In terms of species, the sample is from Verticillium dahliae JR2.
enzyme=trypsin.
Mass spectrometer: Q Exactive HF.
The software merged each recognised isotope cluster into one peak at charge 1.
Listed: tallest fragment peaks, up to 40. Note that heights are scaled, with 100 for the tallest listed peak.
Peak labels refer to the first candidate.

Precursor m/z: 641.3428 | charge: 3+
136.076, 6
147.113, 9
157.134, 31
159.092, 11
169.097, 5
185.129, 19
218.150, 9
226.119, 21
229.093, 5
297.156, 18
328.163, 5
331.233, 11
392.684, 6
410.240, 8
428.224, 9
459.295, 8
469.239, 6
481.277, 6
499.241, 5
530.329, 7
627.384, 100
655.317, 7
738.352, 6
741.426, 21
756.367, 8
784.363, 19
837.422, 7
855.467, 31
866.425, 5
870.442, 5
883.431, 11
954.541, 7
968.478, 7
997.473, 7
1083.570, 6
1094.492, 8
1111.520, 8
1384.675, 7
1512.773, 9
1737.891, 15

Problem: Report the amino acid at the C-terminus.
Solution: Lysine (K)

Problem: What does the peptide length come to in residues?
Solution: 17 residues in total.

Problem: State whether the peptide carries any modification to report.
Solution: Negative.

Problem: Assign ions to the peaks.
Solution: 147.113 (y1), 218.150 (y2), 331.233 (y3), 459.295 (y4), 530.329 (y5), 627.384 (y6), 741.426 (y7), 855.467 (y8), 954.541 (y9), 1083.570 (y10), 1384.675 (y12), 1512.773 (y13), 1737.891 (y15), 185.129 (b2), 410.240 (b4), 968.478 (b8), 157.134 (a2), 169.097 (int(AP)), 226.119 (int(PQ)), 229.093 (int(NN)), 297.156 (int(APQ)), 328.163 (int(VNN)), 469.239 (int(PQKD)), 481.277 (int(PAQLA)), 655.317 (int(PQKDW)), 784.363 (int(PQKDWE)), 159.092 (imm W)

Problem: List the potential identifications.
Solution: LAPQKDWEVNNPAQLAK
Certainty: near certain, 99%

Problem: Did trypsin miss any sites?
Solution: Uncut after K5; total 1.

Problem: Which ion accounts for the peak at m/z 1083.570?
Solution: The signal at m/z 1083.570 is annotated y10: the last 10 residues (EVNNPAQLAK), charge 1+.

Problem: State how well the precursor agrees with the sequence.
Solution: With a calculated m/z of 641.3425, the error comes to +0.4 ppm.

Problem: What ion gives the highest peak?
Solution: Ion y6 is the peak at m/z 627.384: the last 6 residues (PAQLAK), charge 1+.